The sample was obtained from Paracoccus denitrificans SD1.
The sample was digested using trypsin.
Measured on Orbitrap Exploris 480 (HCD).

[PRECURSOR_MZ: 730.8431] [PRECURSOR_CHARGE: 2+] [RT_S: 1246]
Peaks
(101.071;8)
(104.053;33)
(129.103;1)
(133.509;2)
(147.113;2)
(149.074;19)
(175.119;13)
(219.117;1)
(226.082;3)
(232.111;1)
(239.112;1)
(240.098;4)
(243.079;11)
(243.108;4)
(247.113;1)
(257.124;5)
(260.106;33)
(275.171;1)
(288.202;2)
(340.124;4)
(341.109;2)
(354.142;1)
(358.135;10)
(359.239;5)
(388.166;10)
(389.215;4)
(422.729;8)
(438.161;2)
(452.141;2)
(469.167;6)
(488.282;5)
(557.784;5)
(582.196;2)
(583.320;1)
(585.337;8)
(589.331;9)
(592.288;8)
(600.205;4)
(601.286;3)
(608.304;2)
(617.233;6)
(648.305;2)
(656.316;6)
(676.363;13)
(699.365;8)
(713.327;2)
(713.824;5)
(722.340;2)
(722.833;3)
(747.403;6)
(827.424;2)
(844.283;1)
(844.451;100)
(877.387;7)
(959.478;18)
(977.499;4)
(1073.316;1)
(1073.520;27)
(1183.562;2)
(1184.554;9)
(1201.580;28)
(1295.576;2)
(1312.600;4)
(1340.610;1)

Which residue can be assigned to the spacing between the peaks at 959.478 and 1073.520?
Measured gap 114.042 versus residue mass 114.043: a match to asparagine (N).

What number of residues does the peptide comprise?
13 residues in total.

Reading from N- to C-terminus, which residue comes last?
Arginine, symbol R.

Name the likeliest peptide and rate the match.
MQQNDPASTEAIR
Probability correct: 0.99

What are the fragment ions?
175.119 -> y1 | 288.202 -> y2 | 359.239 -> y3 | 488.282 -> y4 | 589.331 -> y5 | 676.363 -> y6 | 747.403 -> y7 | 844.451 -> y8 | 422.729 -> y8(2+) | 959.478 -> y9 | 1073.520 -> y10 | 1201.580 -> y11 | 260.106 -> b2 | 388.166 -> b3 | 617.233 -> b5 | 827.424 -> y8-NH3 | 1183.562 -> y11-H2O | 1184.554 -> y11-NH3 | 592.288 -> y11-H2O(2+) | 1312.600 -> y12-NH3 | 656.316 -> y12-H2O(2+) | 243.079 -> b2-NH3 | 600.205 -> b5-NH3 | 232.111 -> a2 | 243.108 -> QN internal | 257.124 -> QQ internal | 358.135 -> QND internal | 101.071 -> imm Q | 104.053 -> imm M
Looks chimeric with: M(+15.99)VTHGSTFPVNQK [z=2] - 147.113 -> y1 | 247.113 -> b2 | 275.171 -> y2 | 389.215 -> y3 | 585.337 -> y5 | 877.387 -> b8 | 977.499 -> y9